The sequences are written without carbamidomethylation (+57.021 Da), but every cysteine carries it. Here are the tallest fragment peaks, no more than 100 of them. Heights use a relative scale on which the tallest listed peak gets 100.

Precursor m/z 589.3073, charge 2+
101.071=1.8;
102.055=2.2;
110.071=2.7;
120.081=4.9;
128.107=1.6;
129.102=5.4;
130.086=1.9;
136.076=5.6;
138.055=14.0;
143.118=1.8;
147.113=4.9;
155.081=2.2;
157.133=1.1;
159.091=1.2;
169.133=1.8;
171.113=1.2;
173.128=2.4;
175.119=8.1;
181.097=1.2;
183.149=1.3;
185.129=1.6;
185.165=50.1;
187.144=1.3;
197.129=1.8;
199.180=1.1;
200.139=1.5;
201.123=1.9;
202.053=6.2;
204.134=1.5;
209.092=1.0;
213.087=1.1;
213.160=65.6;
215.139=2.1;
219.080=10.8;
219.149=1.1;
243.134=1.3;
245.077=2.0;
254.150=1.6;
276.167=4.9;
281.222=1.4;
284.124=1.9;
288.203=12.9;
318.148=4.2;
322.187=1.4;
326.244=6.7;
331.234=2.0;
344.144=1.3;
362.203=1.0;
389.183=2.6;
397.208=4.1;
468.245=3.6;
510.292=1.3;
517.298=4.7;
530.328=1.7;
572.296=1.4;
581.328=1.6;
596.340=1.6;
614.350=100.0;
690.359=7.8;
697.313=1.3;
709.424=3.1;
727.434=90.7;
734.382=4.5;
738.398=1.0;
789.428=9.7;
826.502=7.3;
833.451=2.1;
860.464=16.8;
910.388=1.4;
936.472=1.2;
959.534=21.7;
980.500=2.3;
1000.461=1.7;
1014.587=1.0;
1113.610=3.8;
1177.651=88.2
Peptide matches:
1. AM[Oxidation]VAVCLLER (confidence 90%)
Formula: C49H88N14O15S2
Calculated mass: 1176.5995 Da
Precursor error: +0.5 ppm
Explained intensity: 14%
Bond coverage: 6 of 9
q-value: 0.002
Measured neutral mass: 1176.600 Da
Marked peaks:
mz,ion
175.12,y1
530.33,y4
690.36,y5
789.43,y6
860.46,y7
959.53,y8
219.08,b2
318.15,b3
389.18,b4
155.08,b2-64
254.15,b3-64
102.06,E immonium

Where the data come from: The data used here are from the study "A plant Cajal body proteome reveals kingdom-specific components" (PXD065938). Organism(s): Nicotiana benthamiana. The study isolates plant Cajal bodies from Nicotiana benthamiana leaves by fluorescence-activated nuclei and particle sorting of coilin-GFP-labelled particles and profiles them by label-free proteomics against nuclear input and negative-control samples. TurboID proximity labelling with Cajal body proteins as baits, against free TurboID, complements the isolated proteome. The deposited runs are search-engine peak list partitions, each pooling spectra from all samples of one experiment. Formaldehyde-fixed leaves; FANS then FAPS of CoilinA-GFP particles, ultracentrifugation; or TurboID biotin labelling with streptavidin enrichment. SDS-PAGE in-gel digestion, C18 StageTips; nanoLC-MS/MS on Exploris 480 (top20 HCD) or Q Exactive HF (top7). Conditions of this sample: material: leaf nuclear fractions and isolated Cajal bodies; extract: fluorescence-activated sorted nuclei and particles, crosslink reversed; method: label-free, Orbitrap Exploris 480, top20 HCD; pooled peak list. Digestion protease: trypsin. These are deconvoluted peaks, so an ion of higher charge, the precursor included, can appear at its 1+ m/z.